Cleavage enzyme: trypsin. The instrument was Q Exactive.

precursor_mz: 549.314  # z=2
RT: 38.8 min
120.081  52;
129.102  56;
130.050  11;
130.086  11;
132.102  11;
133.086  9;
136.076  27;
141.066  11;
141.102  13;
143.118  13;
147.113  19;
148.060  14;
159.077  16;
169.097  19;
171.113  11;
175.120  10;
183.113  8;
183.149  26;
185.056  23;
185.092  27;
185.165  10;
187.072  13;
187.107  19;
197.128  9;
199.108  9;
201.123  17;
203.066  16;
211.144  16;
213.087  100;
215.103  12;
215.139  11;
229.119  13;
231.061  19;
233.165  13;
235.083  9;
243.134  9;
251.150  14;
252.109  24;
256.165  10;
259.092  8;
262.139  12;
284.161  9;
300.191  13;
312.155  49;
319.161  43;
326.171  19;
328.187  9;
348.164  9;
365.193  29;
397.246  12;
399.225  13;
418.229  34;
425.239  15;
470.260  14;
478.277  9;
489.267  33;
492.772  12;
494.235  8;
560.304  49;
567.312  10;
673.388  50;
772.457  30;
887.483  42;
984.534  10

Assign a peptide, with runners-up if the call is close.
LPDVLAAVGDK [high, 99%]

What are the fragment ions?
[(147.113, "y1"), (262.139, "y2"), (319.161, "y3"), (418.229, "y4"), (489.267, "y5"), (560.304, "y6"), (673.388, "y7"), (772.457, "y8"), (887.483, "y9"), (984.534, "y10"), (492.772, "y10++"), (211.144, "b2"), (326.171, "b3"), (425.239, "b4"), (129.102, "y1-H2O"), (130.086, "y1-NH3"), (183.149, "a2"), (397.246, "a4"), (256.165, "LAA internal"), (312.155, "PDV internal"), (328.187, "DVL internal"), (399.225, "DVLA internal"), (567.312, "PDVLAA internal")]

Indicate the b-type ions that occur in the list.
b2, b3 and b4.